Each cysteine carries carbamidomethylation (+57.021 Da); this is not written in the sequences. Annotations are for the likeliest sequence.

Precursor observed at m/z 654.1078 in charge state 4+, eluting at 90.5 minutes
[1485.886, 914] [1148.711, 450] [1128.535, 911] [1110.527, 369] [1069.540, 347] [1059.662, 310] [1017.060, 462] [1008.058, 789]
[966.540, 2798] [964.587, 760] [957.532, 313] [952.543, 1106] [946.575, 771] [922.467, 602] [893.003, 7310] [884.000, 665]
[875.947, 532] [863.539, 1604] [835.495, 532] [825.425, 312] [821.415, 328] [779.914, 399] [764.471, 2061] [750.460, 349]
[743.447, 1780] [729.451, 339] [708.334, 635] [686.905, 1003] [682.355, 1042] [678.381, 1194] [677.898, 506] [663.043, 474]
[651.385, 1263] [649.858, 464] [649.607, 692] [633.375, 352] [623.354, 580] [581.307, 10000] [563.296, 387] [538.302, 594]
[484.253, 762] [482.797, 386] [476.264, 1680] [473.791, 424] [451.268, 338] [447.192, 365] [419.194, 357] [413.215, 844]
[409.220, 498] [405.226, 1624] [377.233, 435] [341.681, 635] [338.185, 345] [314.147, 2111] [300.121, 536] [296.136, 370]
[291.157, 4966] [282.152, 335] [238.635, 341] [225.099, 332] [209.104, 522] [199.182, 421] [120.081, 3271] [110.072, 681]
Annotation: [(110.072, "immonium H"), (120.081, "immonium F"), (199.182, "a2"), (209.104, "internal HA"), (225.099, "internal SH"), (282.152, "y6-18(2+)"), (291.157, "y6(2+)"), (296.136, "y3-18"), (300.121, "internal PSD"), (314.147, "y3"), (338.185, "internal LSH"), (341.681, "y7(2+)"), (405.226, "internal PAVH"), (409.220, "internal LASH"), (413.215, "y4"), (447.192, "internal PSDF"), (451.268, "b4"), (473.791, "b9-18(2+)"), (476.264, "internal PAVHA"), (482.797, "b9(2+)"), (484.253, "y5"), (538.302, "b5"), (563.296, "y6-18"), (581.307, "y6"), (633.375, "b6-18"), (649.607, "precursor-18(4+)"), (649.858, "precursor-17(4+)"), (651.385, "b6"), (677.898, "b13-18(2+)"), (678.381, "b19(3+)"), (682.355, "y7"), (686.905, "b13(2+)"), (743.447, "b14(2+)"), (764.471, "b7"), (825.425, "y16(2+)"), (835.495, "b16(2+)"), (863.539, "b8"), (875.947, "y17(2+)"), (884.000, "b17-18(2+)"), (893.003, "b17(2+)"), (946.575, "b9-18"), (957.532, "b18-18(2+)"), (964.587, "b9"), (966.540, "b18(2+)"), (1008.058, "b19-18(2+)"), (1017.060, "b19(2+)"), (1059.662, "b10-18"), (1110.527, "y11-18"), (1128.535, "y11"), (1148.711, "b11"), (1485.886, "b14")]
Sequence: LLSHSLLVTLASHLPSDFTPAVHAS (confident, 99%)
PTMs: none; Matched intensity: 91%; Backbone bonds with an ion: 16 of 24; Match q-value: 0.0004; Protein: Hemoglobin subunit alpha (HBA, P01966); Taxon: Bos taurus; Precursor neutral mass: 2612.402 Da

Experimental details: The sample was sourced from Mus musculus. Recorded for this sample: strain: MIN6; material: small extracellular vesicles from beta cells. Proteins were proteolysed with trypsin. Instrument: Orbitrap Fusion Lumos; fragmentation: HCD.